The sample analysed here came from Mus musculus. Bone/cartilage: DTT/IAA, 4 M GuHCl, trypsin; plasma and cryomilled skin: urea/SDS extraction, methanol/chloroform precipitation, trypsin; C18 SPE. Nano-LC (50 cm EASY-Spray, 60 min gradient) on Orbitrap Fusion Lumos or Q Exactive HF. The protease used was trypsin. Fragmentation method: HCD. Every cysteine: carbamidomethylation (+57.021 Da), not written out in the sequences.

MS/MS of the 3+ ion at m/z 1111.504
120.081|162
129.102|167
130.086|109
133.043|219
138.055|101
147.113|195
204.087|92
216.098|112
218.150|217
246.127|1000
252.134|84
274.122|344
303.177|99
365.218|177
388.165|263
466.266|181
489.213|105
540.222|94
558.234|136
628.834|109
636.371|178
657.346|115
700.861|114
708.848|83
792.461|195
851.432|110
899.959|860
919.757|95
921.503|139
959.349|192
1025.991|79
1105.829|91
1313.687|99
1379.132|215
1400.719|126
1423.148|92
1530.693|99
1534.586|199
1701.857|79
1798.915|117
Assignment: CINTSPGFHCEACPPGFSGPTHEGVGLTFAK (confidence 0.99)
PTMs: only the fixed ones | Calculated monoisotopic mass: 3331.4849 Da | Intensity explained: 86% | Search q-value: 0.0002
Identified fragments: 147.113 is y1; 218.150 is y2; 365.218 is y3; 466.266 is y4; 636.371 is y6; 792.461 is y8; 921.503 is y9; 628.834 is y12++; 1313.687 is y13; 657.346 is y13++; 1400.719 is y14; 700.861 is y14++; 1701.857 is y17; 851.432 is y17++; 1798.915 is y18; 899.959 is y18++; 1379.132 is y26++; 274.122 is b2; 388.165 is b3; 489.213 is b4; 1534.586 is b13; 129.102 is y1-H2O; 130.086 is y1-NH3; 558.234 is b5-H2O; 133.043 is a1; 246.127 is a2; 1105.829 is p-NH3+++; 216.098 is int NT; 252.134 is int PPG; 120.081 is imm. F